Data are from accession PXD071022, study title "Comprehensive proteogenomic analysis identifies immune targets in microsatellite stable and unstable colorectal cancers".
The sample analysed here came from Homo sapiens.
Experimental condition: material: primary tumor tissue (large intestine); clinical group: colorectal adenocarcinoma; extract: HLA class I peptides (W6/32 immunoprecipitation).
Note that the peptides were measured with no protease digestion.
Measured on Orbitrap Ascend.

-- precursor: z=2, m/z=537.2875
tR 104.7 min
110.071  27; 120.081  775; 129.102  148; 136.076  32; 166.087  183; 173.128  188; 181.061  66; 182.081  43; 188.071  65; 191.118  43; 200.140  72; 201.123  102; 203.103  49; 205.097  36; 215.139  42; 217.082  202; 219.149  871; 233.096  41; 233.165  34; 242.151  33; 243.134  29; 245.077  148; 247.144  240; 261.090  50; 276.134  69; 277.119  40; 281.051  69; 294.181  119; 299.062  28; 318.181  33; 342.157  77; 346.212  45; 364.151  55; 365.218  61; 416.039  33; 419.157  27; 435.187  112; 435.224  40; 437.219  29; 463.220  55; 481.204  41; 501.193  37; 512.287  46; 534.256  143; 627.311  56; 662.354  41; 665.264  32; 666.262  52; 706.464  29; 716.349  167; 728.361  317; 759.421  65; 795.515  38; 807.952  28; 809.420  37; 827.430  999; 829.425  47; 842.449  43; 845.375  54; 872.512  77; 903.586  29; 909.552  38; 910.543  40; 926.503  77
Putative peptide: FVVTDFAKF [0.99]
PTMs: none
Theoretical neutral mass: 1072.5593 Da
Precursor error: +1.0 ppm
Bonds covered: 8 of 8
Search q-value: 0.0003
From protein: Ubiquitin-like modifier-activating enzyme 1 (UBA1, P22314)
Position in protein: 315-323
Measured neutral mass: 1072.560 Da
Stretches of unproven order: none
Peak annotations: [(827.430, "y7+"), (219.149, "a2+"), (120.081, "imm F"), (728.361, "y6+"), (247.144, "b2+"), (217.082, "internal TD"), (173.128, "internal VT-CO"), (166.087, "y1+"), (294.181, "y2+"), (435.187, "internal TDFA"), (201.123, "internal VT"), (926.503, "y8+"), (200.140, "internal AK"), (365.218, "y3+"), (627.311, "y5+"), (364.151, "internal TDF"), (463.220, "internal VTDF"), (512.287, "y4+"), (346.212, "b3+"), (809.420, "y7-H2O+")]